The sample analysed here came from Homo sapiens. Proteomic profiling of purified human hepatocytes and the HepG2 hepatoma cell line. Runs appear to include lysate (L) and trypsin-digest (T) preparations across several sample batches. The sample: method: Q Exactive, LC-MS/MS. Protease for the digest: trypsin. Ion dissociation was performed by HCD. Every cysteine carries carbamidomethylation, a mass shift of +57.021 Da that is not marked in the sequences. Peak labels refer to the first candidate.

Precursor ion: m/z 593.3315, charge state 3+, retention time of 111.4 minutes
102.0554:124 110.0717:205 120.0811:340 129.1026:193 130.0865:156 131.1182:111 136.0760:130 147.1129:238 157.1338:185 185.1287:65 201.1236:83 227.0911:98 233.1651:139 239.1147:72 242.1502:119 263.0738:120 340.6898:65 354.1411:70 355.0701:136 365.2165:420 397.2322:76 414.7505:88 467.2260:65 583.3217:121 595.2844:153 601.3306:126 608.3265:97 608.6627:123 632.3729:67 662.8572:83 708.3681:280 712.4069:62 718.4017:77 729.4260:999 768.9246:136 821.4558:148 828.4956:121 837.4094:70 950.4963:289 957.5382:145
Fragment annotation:
147.11,y1+
632.37,y5+
729.43,y6+
365.22,y6++
828.50,y7+
414.75,y7++
957.54,y8+
718.40,y12++
768.92,y13++
242.15,b2+
595.28,b5+
708.37,b6+
821.46,b7+
950.50,b8+
129.10,y1-H2O+
130.09,y1-NH3+
712.41,y6-NH3+
239.11,int TH
354.14,int THD
467.23,int THDI
583.32,int PTRLD
102.06,immonium E
110.07,immonium H
Peptide matches:
  LQTHDIIEVPTRLDK	firm
Modifications: none
Elemental formula: C78H132N22O25
Theoretical neutral mass: 1776.9734 Da
Bond coverage: 9 of 14
Species: Homo sapiens